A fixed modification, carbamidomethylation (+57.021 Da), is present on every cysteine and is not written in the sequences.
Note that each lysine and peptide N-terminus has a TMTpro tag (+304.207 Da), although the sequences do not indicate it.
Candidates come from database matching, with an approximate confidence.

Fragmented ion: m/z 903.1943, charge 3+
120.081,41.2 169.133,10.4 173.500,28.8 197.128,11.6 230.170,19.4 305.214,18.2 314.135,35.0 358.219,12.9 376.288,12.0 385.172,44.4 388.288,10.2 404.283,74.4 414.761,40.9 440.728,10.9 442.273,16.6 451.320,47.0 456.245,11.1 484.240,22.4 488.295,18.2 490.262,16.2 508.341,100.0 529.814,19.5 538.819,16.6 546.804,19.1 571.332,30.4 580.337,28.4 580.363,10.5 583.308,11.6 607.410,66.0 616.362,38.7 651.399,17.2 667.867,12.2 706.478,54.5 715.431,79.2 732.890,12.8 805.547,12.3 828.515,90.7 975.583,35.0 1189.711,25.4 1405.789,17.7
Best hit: VPDVLFTTIDLPTDAVVVGK (confidence 99%)
Modifications: only the fixed ones
Mass error: -3.5 ppm
Protein match: C2 calcium-dependent domain containing 5 (C2cd5, A0ABK0LND7)
Residues: 553-572
Protein's organism: Rattus norvegicus
Assigned peaks:
120.081,41.2[Imm-F] 169.133,10.4[?] 173.500,28.8[?] 197.128,11.6[?] 230.170,19.4[?] 305.214,18.2[cleaved tag] 314.135,35.0[int. PTD] 358.219,12.9[?] 376.288,12.0[a1] 385.172,44.4[int. PTDA] 388.288,10.2[?] 404.283,74.4[b1] 414.761,40.9[?] 440.728,10.9[?] 442.273,16.6[?] 451.320,47.0[y1] 456.245,11.1[?] 484.240,22.4[int. PTDAV] 488.295,18.2[?] 490.262,16.2[?] 508.341,100.0[y2] 529.814,19.5[?] 538.819,16.6[?] 546.804,19.1[?] 571.332,30.4[?] 580.337,28.4[?] 580.363,10.5[?] 583.308,11.6[int. PTDAVV] 607.410,66.0[y3] 616.362,38.7[b3] 651.399,17.2[?] 667.867,12.2[?] 706.478,54.5[y4] 715.431,79.2[b4] 732.890,12.8[?] 805.547,12.3[y5] 828.515,90.7[b5] 975.583,35.0[b6] 1189.711,25.4[y9] 1405.789,17.7[b10]

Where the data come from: The sample under study is from Rattus norvegicus. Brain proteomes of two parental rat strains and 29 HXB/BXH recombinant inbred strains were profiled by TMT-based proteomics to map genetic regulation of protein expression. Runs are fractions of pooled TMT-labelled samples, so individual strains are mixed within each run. Conditions of this sample: material: whole brain. The peptides result from digestion with trypsin. Fragmentation was carried out by HCD, with Orbitrap Fusion as the instrument.